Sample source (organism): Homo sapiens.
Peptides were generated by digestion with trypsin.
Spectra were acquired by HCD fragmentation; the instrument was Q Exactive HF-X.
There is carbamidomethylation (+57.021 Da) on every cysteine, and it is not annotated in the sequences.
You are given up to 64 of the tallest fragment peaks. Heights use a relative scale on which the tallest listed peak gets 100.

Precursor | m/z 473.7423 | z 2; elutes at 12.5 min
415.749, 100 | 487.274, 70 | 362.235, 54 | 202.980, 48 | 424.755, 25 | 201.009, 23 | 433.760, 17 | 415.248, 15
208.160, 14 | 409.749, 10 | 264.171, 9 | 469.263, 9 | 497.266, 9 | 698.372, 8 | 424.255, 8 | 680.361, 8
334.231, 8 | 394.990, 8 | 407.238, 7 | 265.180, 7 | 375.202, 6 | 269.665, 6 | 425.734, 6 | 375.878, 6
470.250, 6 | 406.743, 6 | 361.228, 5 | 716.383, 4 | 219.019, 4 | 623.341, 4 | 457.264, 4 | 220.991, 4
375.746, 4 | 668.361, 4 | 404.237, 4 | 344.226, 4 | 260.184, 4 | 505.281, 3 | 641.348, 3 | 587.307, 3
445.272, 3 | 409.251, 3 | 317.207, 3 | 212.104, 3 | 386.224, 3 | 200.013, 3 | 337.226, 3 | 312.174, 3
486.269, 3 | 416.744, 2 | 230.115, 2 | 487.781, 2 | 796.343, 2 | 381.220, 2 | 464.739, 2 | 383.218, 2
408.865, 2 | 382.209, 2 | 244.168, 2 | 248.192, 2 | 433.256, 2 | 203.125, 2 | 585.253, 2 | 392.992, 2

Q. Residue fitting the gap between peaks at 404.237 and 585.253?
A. A difference of 181.016 is observed; it matches threonine (T) with phosphorylation, residue mass 181.014.

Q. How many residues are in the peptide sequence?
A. 9 residues long.

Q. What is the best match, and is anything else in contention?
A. R[Label:13C(6)]GPST[Phospho]PGGK[Label:2H(4)] (almost certain)

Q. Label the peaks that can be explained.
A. 203.13 = b2-NH3 | 208.16 = y2 | 212.10 = internal-PGG | 265.18 = y3 | 317.21 = b3 | 344.23 = y4-H2O | 362.24 = y4 | 386.22 = b4-H2O | 404.24 = b4 | 424.76 = parent-H3PO4++ | 445.27 = y5-H3PO4 | 464.74 = parent-H2O++ | 487.27 = b5-H3PO4 | 585.25 = b5 | 641.35 = b7-H3PO4 | 698.37 = b8-H3PO4 | 796.34 = b8

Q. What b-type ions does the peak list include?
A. b3, b4, b5 and b8.